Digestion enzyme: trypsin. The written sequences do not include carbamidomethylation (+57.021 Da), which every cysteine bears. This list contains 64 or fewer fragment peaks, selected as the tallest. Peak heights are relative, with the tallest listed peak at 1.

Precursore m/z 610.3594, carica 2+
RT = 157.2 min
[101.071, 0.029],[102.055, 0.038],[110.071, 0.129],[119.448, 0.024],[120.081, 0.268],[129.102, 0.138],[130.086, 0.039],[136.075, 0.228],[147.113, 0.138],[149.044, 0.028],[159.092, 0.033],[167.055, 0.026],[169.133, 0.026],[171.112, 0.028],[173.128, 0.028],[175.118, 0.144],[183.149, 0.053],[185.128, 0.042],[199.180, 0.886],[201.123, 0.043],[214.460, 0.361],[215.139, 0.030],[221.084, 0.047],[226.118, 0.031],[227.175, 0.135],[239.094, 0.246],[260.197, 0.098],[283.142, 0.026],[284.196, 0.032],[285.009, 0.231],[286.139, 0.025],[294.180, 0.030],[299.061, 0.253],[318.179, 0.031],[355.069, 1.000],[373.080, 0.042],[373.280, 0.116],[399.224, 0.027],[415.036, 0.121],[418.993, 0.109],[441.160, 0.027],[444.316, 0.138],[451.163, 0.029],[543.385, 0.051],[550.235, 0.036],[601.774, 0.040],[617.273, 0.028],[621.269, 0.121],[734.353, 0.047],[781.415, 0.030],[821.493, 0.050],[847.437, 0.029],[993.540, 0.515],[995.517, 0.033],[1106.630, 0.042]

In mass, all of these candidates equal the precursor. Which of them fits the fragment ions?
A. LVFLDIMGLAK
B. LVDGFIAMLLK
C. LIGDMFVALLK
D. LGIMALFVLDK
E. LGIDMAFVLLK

C
b and y ions that find a matching peak: 2 for A, 5 for B, 12 for C, 4 for D and 9 for E.

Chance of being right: 99%
Marked peaks: 147.113 y1, 260.197 y2, 373.280 y3, 444.316 y4, 543.385 y5, 821.493 y7, 993.540 y9, 1106.630 y10, 227.175 b2, 284.196 b3, 399.224 b4, 847.437 b8, 129.102 y1-H2O, 130.086 y1-NH3, 199.180 a2, 286.139 internal-IGD, 318.179 internal-FVA, 451.163 internal-GDMF, 120.081 imm(F)